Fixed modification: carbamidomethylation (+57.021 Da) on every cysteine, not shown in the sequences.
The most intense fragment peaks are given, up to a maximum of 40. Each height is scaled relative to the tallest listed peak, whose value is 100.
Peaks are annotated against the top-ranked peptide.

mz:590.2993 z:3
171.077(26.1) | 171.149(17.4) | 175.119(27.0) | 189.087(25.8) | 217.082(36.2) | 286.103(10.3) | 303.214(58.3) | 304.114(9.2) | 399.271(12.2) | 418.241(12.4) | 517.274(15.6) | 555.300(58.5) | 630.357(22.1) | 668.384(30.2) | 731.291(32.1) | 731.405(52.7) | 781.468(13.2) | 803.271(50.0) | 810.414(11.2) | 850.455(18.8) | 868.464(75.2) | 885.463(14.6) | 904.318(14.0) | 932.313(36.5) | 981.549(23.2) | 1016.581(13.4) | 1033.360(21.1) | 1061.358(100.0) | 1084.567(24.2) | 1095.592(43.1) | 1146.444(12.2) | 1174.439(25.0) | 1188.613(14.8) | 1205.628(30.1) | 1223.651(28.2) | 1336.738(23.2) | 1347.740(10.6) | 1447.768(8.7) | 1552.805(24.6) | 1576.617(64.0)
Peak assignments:
ion	m/z
y1 +R	175.119
y4 +LND	517.274
y5 +L	630.357
y6 +T	731.405
y7 +H	868.464
y8 +L	981.549
y9 +N	1095.592
y10 +Q	1223.651
y11 +I	1336.738
y13 +SE	1552.805
b2 +TD	217.082
b3 +S	304.114
y7-H2O	850.455
y12-H2O	1447.768
b3-H2O	286.103
a2	189.087
Putative peptide: TDSEIQNLHTLLNDR, 99%
Elemental formula: C73H121N23O28
Explained intensity: 39%
From protein: Aminotransferase class I/II-fold pyridoxal phosphate-dependent enzyme (FUT82_11420, A0A0B7GXY0)
Location: 330-344
Observed mass: 1767.876 Da
Order not fixed by the main ion series: T1-D2, L12-D14

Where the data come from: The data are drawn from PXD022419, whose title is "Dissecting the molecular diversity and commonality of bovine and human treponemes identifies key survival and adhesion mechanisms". Sample conditions: organism: Treponema phagedenis; material: cell pellet. Proteins were subjected to digestion with trypsin. Instrument = Q Exactive.